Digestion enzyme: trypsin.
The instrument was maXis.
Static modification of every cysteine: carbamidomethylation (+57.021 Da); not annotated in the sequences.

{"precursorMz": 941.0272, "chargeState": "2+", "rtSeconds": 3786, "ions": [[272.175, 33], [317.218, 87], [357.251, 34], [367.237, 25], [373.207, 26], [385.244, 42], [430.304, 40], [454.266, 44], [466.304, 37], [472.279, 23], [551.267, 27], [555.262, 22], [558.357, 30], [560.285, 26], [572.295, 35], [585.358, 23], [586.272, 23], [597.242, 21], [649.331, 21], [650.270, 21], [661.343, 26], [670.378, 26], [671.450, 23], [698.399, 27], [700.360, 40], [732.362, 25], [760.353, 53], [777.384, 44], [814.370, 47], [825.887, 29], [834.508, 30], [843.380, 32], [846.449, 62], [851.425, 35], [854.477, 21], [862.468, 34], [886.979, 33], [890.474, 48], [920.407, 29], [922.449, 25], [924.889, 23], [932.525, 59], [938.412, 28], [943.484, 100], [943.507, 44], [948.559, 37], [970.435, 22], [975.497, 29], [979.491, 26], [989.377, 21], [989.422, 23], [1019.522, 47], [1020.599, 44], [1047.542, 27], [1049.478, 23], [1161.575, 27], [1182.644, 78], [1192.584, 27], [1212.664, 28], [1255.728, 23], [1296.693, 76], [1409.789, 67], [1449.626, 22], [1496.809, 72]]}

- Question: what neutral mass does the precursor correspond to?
  (m/z − 1.00728) × 2 = 1880.040 Da.

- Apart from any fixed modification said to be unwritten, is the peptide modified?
  Negative.

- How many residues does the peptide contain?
  It contains 17 residues.

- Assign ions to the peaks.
  y3 = 317.218, y4 = 430.304, y5 = 558.357, y6 = 671.450, y7 = 834.508, y8 = 948.559, y10 = 1182.644, y11 = 1296.693, y12 = 1409.789, y13 = 1496.809, b4 = 385.244, b5 = 472.279, b6 = 585.358, b8 = 862.468, b10 = 1047.542, b4-H2O = 367.237, b5-H2O = 454.266, b11-H2O = 1192.584, a4 = 357.251, parent-NH3++ = 932.525, IATS internal = 373.207

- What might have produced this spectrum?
  #1 VIATSLNYANYLQILGK (secure, 99%)

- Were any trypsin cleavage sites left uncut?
  None.